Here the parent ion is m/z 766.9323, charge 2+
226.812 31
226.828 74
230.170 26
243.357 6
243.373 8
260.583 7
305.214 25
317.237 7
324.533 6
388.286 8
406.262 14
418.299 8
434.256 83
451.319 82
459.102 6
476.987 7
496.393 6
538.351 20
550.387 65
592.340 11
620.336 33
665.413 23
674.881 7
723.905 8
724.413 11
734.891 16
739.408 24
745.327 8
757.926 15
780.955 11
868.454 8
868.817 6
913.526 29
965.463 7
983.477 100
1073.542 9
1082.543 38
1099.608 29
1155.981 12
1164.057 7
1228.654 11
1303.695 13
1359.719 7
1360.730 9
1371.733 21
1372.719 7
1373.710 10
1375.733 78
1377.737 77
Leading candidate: [+304.2071]-Q[+0.9840]WFTDVK[+304.2071]
Estimated probability: 98%
Runners-up: none in contention
Modified residues: a TMTpro tag on the N-terminus, deamidation on Q1 and a TMTpro tag on K7; Bond coverage: 5 of 6; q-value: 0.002; Stretches of unproven order: F3-T4
Marked peaks:
y1: 451.319
y2: 550.387
y3: 665.413
y5: 913.526
y6: 1099.608
b1: 434.256
b2: 620.336
b4: 868.454
b5: 983.477
b6: 1082.543
b5-H2O: 965.463
a1: 406.262
a2: 592.340
a3: 739.408
parent-H2O^2+: 757.926
tag ion: 305.214

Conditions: Proteolytic enzyme: trypsin. Source instrument: Orbitrap Fusion Lumos.